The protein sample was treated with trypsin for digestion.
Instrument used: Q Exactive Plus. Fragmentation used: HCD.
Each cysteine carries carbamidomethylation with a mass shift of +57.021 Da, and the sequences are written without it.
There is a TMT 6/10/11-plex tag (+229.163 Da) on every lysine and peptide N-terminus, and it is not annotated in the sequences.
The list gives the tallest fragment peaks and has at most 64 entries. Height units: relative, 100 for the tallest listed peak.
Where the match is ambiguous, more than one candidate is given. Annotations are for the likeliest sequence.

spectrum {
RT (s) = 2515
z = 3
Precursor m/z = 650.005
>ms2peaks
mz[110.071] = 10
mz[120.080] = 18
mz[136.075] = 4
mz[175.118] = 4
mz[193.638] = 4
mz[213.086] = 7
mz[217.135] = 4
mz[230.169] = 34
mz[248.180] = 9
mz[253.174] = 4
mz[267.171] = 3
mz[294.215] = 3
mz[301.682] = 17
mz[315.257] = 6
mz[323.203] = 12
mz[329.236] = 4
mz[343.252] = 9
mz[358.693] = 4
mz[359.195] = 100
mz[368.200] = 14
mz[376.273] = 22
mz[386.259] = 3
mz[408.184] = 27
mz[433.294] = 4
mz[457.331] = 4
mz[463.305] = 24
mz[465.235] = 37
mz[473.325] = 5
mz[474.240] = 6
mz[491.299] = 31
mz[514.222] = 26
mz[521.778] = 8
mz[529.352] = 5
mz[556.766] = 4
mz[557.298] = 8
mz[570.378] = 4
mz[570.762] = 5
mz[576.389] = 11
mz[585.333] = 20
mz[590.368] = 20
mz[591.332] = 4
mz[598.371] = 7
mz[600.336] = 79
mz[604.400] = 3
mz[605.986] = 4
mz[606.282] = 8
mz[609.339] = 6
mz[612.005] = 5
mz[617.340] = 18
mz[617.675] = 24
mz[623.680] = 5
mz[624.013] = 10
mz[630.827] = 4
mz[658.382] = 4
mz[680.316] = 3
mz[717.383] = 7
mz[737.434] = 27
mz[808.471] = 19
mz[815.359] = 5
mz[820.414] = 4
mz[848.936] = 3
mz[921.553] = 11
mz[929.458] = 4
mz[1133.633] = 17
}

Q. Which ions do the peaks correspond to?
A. 491.299: y(2); 590.368: y(3); 737.434: y(4); 808.471: y(5); 921.553: y(6); 1133.633: y(8); 193.638: b(1) 2+; 267.171: b(2) 2+; 815.359: b(4); 408.184: b(4) 2+; 514.222: b(6) 2+; 570.762: b(7) 2+; 606.282: b(8) 2+; 301.682: b(3)-H3PO4 2+; 717.383: b(4)-H3PO4; 359.195: b(4)-H3PO4 2+; 929.458: b(6)-H3PO4; 465.235: b(6)-H3PO4 2+; 521.778: b(7)-H3PO4 2+; 557.298: b(8)-H3PO4 2+; 630.827: b(9)-H3PO4 2+; 617.340: p-H3PO4 3+; 213.086: internal-DP; 457.331: internal-VK; 604.400: internal-FVK; 120.080: Imm-F; 230.169: tag ion; 617.675: p-H3PO4 3+ M+1

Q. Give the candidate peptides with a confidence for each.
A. RFS[Phospho]DPDIAFVKD (prob. 0.99)

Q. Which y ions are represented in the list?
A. y2, y3, y4, y5, y6 and y8.

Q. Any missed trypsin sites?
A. Cleavage was missed after R1 and K11, for a total of 2.